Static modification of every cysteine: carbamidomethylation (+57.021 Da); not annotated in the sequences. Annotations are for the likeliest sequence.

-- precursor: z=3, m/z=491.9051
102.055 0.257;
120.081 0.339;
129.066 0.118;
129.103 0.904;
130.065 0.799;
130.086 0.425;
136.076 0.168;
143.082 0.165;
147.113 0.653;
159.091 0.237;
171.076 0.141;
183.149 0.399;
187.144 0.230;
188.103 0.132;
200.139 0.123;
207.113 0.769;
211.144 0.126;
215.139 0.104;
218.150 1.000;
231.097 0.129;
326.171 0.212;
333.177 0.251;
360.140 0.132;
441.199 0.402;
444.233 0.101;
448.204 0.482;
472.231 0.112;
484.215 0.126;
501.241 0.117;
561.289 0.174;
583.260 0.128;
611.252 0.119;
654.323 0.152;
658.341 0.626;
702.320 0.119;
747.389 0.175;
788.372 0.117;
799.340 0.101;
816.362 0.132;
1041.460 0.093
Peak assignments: [(147.113, "y1+ +K"), (218.150, "y2+ +A"), (333.177, "y3+ +D"), (448.204, "y4+ +D"), (561.289, "y5+ +I"), (658.341, "y6+ +P"), (501.241, "b4+"), (816.362, "b6+ +WE"), (129.103, "y1-H2O+"), (130.086, "y1-NH3+"), (200.139, "y2-H2O+"), (484.215, "b4-NH3+"), (799.340, "b6-NH3+"), (188.103, "a2+"), (788.372, "a6+"), (183.149, "int(PI-CO)"), (211.144, "int(PI)"), (231.097, "int(TE)"), (326.171, "int(PID)"), (441.199, "int(PIDD)"), (472.231, "int(ERW)"), (102.055, "imm. E"), (159.091, "imm. W")]
Ranked matches:
- NTERWEPIDDAK (prob. 99%)
Chemical formula: C63H96N18O23
Explained intensity: 65%
Backbone bonds with an ion: 7 of 11
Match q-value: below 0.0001
Source protein: NAD nucleotidase (nadN, A0AAE6ISJ6)
Observed mass: 1472.693 Da
Order not fixed by the main ion series: N1-R4, W5-E6

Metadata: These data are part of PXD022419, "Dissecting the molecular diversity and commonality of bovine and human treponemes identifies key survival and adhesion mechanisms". Recorded for this sample: material: cell pellet. Protease: trypsin. For these measurements the instrument was Q Exactive.